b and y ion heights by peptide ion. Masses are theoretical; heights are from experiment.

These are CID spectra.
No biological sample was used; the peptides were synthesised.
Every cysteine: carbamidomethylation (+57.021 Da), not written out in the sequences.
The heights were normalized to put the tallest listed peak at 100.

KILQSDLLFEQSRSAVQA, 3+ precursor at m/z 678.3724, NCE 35
218.114 4 y2
242.168 1 b4++
242.186 1 b2
316.180 1 y6++
317.182 3 y3
343.198 1 b6++
355.270 1 b3
388.219 1 y4
423.725 1 y8++
456.282 1 b8++
475.251 2 y5
483.329 1 b4
488.246 1 y9++
529.816 2 b9++
561.781 2 y10++
570.361 1 b5
594.337 2 b10++
618.323 1 y11++
631.352 2 y6
658.366 6 b11++
685.388 1 b6
701.882 3 b12++
718.384 2 y7
732.378 1 y13++
779.933 15 b13++
798.472 1 b7
823.449 9 b14++
846.443 1 y8
858.968 73 b15++
896.465 4 y16++
908.502 100 b16++
911.556 4 b8
953.007 7 y17++
972.531 5 b17++
975.485 1 y9
1058.625 1 b9
1122.554 1 y10
1187.667 1 b10
1235.638 1 y11
1315.726 1 b11

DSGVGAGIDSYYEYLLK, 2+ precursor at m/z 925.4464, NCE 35
260.088 1 b3
260.197 1 y2
359.156 6 b4
373.281 5 y3
416.178 3 b5
487.215 12 b6
536.344 10 y4
544.236 4 b7
653.832 1 y10++
657.320 19 b8
665.387 8 y5
682.343 1 y11++
717.861 1 y12++
746.372 13 y13++
772.347 8 b9
795.906 14 y14++
824.417 23 y15++
828.450 19 y6
859.379 5 b10
867.933 3 y16++
991.513 12 y7
1022.443 6 b11
1078.546 28 y8
1185.506 5 b12
1193.573 100 y9
1306.656 21 y10
1314.548 8 b13
1363.678 90 y11
1434.715 18 y12
1477.612 8 b14
1491.737 77 y13
1590.696 7 b15
1590.805 7 y14
1647.826 1 y15
1703.780 8 b16

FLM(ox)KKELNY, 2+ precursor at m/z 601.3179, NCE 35
182.081 5 y1
261.160 46 b2
296.124 28 y2
397.217 4 b6++
397.724 4 y6++
408.195 20 b3
409.208 8 y3
453.760 25 b7++
471.242 100 y7++
510.781 99 b8++
527.784 47 y8++
536.290 12 b4
538.251 6 y4
664.385 14 b5
666.346 37 y5
793.428 20 b6
794.441 58 y6
906.512 58 b7
941.476 54 y7
1020.555 5 b8
1054.560 2 y8

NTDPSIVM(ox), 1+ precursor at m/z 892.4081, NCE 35
265.122 2 y2
331.125 1 b3
378.206 2 y3
428.178 2 b4
465.238 1 y4
515.210 3 b5
562.291 71 y5
628.294 57 b6
677.317 18 y6
727.362 100 b7
778.365 4 y7

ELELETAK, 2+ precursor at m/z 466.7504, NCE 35
147.113 4 y1
218.150 9 y2
224.624 1 y4++
243.134 11 b2
281.166 1 y5++
319.198 55 y3
345.687 11 y6++
372.177 4 b3
402.229 1 y7++
448.240 100 y4
485.261 1 b4
561.324 35 y5
614.303 1 b5
690.367 12 y6
715.351 1 b6
786.388 1 b7
803.451 1 y7

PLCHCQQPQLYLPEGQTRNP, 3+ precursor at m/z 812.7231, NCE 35
230.114 1 y2
244.135 1 y4++
308.164 1 y5++
371.175 1 b3
386.215 1 y3
401.196 1 y7++
449.723 13 y8++
487.262 4 y4
506.265 3 y9++
508.234 1 b4
511.221 2 b8++
575.250 7 b9++
587.796 1 y10++
615.321 3 y5
631.792 13 b10++
644.338 2 y11++
668.264 2 b5
672.342 7 y6
708.367 1 y12++
713.324 46 b11++
756.894 16 y13++
769.866 100 b12++
796.323 5 b6
801.385 5 y7
818.392 1 b13++
882.913 3 b14++
898.438 73 y8
911.424 2 b15++
924.381 10 b7
964.968 1 y16++
1011.522 11 y9
1021.434 1 b8
1025.977 2 b17++
1113.513 2 y18++
1149.493 1 b9
1170.055 1 y19++
1174.585 7 y10
1262.577 1 b10
1287.669 2 y11
1415.728 1 y12
1425.640 2 b11
1512.781 1 y13
1538.724 4 b12

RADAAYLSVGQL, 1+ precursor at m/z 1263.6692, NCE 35
414.210 9 b4
416.250 1 y4
485.247 10 b5
503.282 3 y5
616.366 2 y6
648.310 22 b6
761.394 27 b7
779.430 10 y7
848.426 27 b8
850.467 1 y8
921.504 1 y9
947.495 26 b9
1004.516 43 b10
1036.531 1 y10
1107.568 2 y11
1132.575 100 b11

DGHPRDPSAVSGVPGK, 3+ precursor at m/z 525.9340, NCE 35
173.056 2 b2
204.087 5 b4++
204.134 5 y2
229.142 1 y5++
272.658 2 y6++
282.138 15 b5++
301.187 49 y3
310.115 23 b3
322.192 5 y7++
339.651 24 b6++
357.711 2 y8++
388.178 3 b7++
400.255 4 y4
401.227 1 y9++
407.167 3 b4
431.694 16 b8++
449.753 25 y10++
457.277 19 y5
467.212 70 b9++
507.267 28 y11++
516.747 71 b10++
544.309 44 y6
560.263 20 b11++
563.268 3 b5
585.317 3 y12++
588.773 34 b12++
633.844 100 y13++
638.307 30 b13++
643.377 18 y7
678.295 12 b6
686.834 40 b14++
702.373 5 y14++
714.414 21 y8
715.345 17 b15++
730.884 3 y15++
775.348 2 b7
801.446 2 y9
862.380 2 b8
898.499 16 y10
933.417 7 b9
1013.526 1 y11
1032.486 1 b10
1176.539 1 b12
1275.608 1 b13

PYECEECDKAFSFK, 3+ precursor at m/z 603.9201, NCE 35
191.110 1 y3++
261.123 15 b2
294.181 3 y2
300.163 1 y5++
364.211 5 y6++
381.213 6 y3
390.166 7 b3
421.724 1 y7++
501.739 10 y8++
528.282 8 y4
550.197 4 b4
566.261 10 y9++
599.319 4 y5
630.782 3 y10++
641.739 2 b10++
679.239 9 b5
710.797 34 y11++
715.274 1 b11++
727.414 8 y6
758.790 3 b12++
775.319 100 y12++
808.282 6 b6
832.324 3 b13++
842.441 6 y7
856.850 76 y13++
968.312 2 b7
1002.471 3 y8
1083.339 6 b8
1131.514 2 y9
1211.434 1 b9
1260.557 1 y10
1282.471 1 b10
1420.587 1 y11
1516.572 1 b12